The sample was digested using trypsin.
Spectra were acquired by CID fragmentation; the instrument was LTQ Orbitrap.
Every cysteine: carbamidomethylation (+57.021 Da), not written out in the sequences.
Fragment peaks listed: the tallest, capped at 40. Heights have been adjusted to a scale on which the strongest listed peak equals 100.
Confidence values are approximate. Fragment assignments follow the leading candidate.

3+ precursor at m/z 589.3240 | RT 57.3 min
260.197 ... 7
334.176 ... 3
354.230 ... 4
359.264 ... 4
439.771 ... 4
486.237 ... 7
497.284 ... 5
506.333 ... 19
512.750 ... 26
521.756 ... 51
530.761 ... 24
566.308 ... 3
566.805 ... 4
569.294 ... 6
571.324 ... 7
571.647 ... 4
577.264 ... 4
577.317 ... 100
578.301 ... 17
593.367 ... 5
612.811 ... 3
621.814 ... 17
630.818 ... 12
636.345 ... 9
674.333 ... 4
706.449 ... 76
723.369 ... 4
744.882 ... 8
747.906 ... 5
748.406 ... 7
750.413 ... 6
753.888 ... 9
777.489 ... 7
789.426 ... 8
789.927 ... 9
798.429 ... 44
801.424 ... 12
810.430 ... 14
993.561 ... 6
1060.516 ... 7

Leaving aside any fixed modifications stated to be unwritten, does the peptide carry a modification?
No reportable modification.

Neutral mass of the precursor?
Using (m/z − 1.00728) × 3, the mass is 1764.950 Da.

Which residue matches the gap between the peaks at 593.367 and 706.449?
Taking the difference yields 113.082, in agreement with leucine or isoleucine (L/I), residue mass 113.084.

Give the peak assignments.
y(2) 260.197
y(3) 359.264
y(4) 506.333
y(5) 593.367
y(6) 706.449
y(7) 777.489
y(8)^2 439.771
y(9) 993.561
y(9)^2 497.284
y(14)^2 747.906
y(15)^2 798.429
b(7) 674.333
b(11) 1060.516
y(15)-H2O^2 789.426
internal SFV 334.176
y(14)^2 iso1 748.406
y(15)-H2O^2 iso1 789.927

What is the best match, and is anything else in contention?
GLTSTDVVDTALSFVIK (prob. 0.99)